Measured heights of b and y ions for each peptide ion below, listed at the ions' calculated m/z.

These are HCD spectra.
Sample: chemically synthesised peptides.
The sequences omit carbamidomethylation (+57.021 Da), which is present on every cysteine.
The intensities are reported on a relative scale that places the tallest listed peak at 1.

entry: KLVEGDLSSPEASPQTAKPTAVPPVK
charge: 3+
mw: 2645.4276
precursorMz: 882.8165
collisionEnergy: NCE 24
341.25|0.13 [b3]
440.29|1.00 [y4]
468.80|0.11 [y9++]
470.30|0.18 [b4]
642.35|0.20 [b6]
667.40|0.57 [y13++]
710.91|0.13 [y14++]
746.43|0.12 [y15++]
755.43|0.19 [b7]
808.49|0.42 [y8]
820.41|0.13 [b16++]
842.46|0.15 [b8]
859.48|0.52 [y17++]
902.99|0.28 [y18++]
929.49|0.20 [b9]
936.59|0.13 [y9]
946.51|0.33 [y19++]
1003.05|0.23 [y20++]
1007.62|0.14 [y10]
1054.55|0.13 [b21++]
1089.08|0.32 [y22++]
1104.08|0.64 [b22++]
1108.67|0.10 [y11]
1153.60|0.20 [y23++]
1155.59|0.12 [b11]
1203.13|0.22 [y24++]
1226.63|0.19 [b12]
1259.67|0.11 [y25++]
1313.66|0.37 [b13]
$$$$

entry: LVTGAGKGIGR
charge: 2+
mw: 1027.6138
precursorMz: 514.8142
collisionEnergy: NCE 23
175.12|0.06 [y1]
213.16|0.22 [b2]
314.21|0.06 [b3]
358.21|0.06 [y8++]
402.25|0.11 [y4]
408.74|1.00 [y9++]
442.27|0.03 [b5]
458.27|0.19 [y10++]
587.36|0.14 [y6]
627.38|0.03 [b7]
658.40|0.03 [y7]
715.42|0.19 [y8]
816.47|0.67 [y9]
$$$$

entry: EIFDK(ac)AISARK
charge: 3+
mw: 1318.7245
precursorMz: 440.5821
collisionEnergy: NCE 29
147.11|0.03 [y1]
231.15|0.05 [y4++]
243.13|0.03 [b2]
287.69|0.03 [y5++]
303.21|0.02 [y2]
323.21|0.03 [y6++]
374.25|0.07 [y3]
408.26|0.40 [y7++]
461.28|0.53 [y4]
465.77|0.62 [y8++]
539.31|1.00 [y9++]
574.37|0.31 [y5]
595.85|0.02 [y10++]
645.40|0.36 [y6]
815.51|0.07 [y7]
930.54|0.04 [y8]
$$$$